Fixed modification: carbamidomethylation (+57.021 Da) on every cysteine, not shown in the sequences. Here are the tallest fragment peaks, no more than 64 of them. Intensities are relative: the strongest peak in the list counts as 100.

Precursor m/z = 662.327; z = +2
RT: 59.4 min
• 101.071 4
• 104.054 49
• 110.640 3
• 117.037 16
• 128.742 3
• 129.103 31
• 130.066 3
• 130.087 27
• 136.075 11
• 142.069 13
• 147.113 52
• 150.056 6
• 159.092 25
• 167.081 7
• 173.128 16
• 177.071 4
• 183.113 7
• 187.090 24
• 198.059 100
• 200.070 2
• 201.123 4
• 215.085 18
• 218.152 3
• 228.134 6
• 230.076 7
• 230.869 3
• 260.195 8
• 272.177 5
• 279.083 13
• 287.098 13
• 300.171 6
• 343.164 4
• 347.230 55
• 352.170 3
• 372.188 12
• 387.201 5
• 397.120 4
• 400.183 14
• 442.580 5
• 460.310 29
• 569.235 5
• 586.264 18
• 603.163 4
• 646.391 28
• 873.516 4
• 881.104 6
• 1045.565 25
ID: M[Oxidation]MGDNIWISLK
Est. probability: 60%
Close rivals: MM[Oxidation]GDNIWISLK, 40%
The site of the modification is ambiguous.
Protein: Lipoprotein (HMPREF9195_01508, A0AA87NQS1) | Position in protein: 80-90 | Observed mass: 1322.639 Da
Peak annotations (top candidate): {"104.054": "immonium M", "129.103": "y1-18", "130.087": "y1-17", "147.113": "y1", "159.092": "immonium W", "173.128": "int(IS-28)", "183.113": "int(IS-18)", "201.123": "int(IS)", "215.085": "b2-64", "228.134": "int(NI)", "230.076": "int(DN)", "260.195": "y2", "272.177": "int(IW-28)", "279.083": "b2", "287.098": "int(GDN)", "300.171": "int(IW)", "347.230": "y3", "387.201": "int(WIS)", "400.183": "int(GDNI)", "460.310": "y4", "646.391": "y5", "873.516": "y7", "1045.565": "y9"}

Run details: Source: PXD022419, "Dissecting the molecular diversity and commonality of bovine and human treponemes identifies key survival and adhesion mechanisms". Experimental condition: material: cell pellet. enzyme=trypsin. MS used: Q Exactive.